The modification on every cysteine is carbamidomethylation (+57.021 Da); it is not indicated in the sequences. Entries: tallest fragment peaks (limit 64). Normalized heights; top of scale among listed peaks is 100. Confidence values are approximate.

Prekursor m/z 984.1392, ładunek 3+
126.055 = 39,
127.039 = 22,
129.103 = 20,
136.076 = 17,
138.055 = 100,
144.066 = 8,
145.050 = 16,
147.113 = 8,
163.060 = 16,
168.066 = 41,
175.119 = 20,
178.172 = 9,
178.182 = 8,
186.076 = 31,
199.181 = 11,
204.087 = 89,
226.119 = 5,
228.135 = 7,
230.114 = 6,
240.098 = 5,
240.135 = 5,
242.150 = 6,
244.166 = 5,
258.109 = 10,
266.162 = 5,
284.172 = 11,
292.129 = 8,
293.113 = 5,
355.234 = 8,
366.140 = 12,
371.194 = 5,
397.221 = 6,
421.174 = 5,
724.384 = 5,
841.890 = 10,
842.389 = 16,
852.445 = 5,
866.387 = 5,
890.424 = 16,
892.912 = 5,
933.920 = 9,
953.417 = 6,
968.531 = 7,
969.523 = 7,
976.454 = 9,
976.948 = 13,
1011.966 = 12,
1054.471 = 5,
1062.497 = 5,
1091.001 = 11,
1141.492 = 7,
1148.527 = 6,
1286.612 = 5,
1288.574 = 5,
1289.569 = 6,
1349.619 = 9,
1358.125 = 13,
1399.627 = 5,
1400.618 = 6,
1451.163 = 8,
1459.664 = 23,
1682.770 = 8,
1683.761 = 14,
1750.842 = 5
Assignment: ILQEYQVQYTPQ[Deamidated]GDSDDGKGNQTVHK via the M+1 peak
Chance of being right: 75%
Other contenders: nothing close
Measured neutral mass: 2949.396 Da (M+1 peak)
Ions assigned: 147.113 is y1, 284.172 is y2, 968.531 is y9, 1683.761 is y16, 842.389 is y16^2+, 892.912 is y17^2+, 355.234 is b3, 129.103 is y1-H2O, 266.162 is y2-H2O, 1289.569 is y23-NH3^2+, 199.181 is a2, 136.076 is imm. Y

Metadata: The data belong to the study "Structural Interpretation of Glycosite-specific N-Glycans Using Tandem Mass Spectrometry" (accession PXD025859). The enzyme used for digestion was trypsin. MS2 spectra: HCD, acquired on Orbitrap Fusion Lumos.